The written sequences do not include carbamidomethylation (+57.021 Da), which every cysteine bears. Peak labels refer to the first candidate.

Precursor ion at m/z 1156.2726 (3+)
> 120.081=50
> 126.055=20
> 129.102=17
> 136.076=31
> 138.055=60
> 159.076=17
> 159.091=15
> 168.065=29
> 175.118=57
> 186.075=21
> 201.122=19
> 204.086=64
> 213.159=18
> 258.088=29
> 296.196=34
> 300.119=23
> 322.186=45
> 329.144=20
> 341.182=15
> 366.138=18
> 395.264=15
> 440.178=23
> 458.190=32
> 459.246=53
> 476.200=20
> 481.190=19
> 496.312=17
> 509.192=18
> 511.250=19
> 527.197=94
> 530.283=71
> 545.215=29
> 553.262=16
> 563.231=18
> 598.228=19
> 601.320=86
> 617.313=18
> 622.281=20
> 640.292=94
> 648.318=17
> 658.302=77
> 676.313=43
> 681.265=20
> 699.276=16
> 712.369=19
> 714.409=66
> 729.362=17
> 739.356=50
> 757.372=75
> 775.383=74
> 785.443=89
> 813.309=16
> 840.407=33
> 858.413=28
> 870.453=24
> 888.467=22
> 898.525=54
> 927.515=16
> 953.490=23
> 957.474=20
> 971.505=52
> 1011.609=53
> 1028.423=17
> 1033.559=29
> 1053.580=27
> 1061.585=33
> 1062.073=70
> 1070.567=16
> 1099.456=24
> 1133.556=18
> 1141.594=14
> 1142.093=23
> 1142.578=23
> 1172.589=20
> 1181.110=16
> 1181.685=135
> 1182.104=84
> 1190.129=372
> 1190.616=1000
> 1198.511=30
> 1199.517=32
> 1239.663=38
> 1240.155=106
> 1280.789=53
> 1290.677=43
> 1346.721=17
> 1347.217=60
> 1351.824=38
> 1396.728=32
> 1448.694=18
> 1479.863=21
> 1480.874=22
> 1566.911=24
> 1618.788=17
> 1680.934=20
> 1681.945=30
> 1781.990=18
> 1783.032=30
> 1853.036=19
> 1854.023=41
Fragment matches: 175.12 (y1 +R); 322.19 (y2 +F); 459.25 (y3 +H); 530.28 (y4 +A); 601.32 (y5 +A); 714.41 (y6 +L); 785.44 (y7 +A); 898.53 (y8 +L); 1011.61 (y9 +L); 1280.79 (y12 +VGL); 1351.82 (y13 +A); 1479.86 (y14 +Q); 1566.91 (y15 +S); 1680.93 (y16 +N); 1781.99 (y17 +T); 1853.04 (y18 +A); 1061.59 (y21^2 +GPD); 1141.59 (y22^2 +C); 1190.13 (y23^2 +P); 1239.66 (y24^2 +V); 1346.72 (y26^2 +LT); 159.08 (b2 +SA); 476.20 (b5 +STE); 563.23 (b6 +S); 676.31 (b7 +L); 775.38 (b8 +V); 888.47 (b9 +L); 1181.11 (y23-18^2); 329.14 (b4-18); 458.19 (b5-18); 545.22 (b6-18); 658.30 (b7-18); 757.37 (b8-18); 870.45 (b9-18); 971.51 (b10-18); 1070.57 (b11-18); 648.32 (a7); 598.23 (int. PCGPDA); 120.08 (immonium F); 1142.09 (y22^2 iso1); 1240.16 (y24^2 iso1); 1480.87 (y14 iso1); 1681.95 (y16 iso1)
Best candidate: SASTESLVLTVPCGPDATNSQAVGLLLALAAHFR [99%]
PTMs: only the fixed ones | Theoretical neutral mass: 3465.7926 Da | Mass error: +1.0 ppm | Share of listed intensity explained: 42% | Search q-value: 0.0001 | Precursor neutral mass: 3465.796 Da

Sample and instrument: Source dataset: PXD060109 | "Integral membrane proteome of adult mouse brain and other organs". Sample species: Mus musculus. Conditions of this sample: genotype: wild type; material: intestine; extract: integral membrane fraction (carbonate-extracted); time: adult. The peptides result from digestion with trypsin.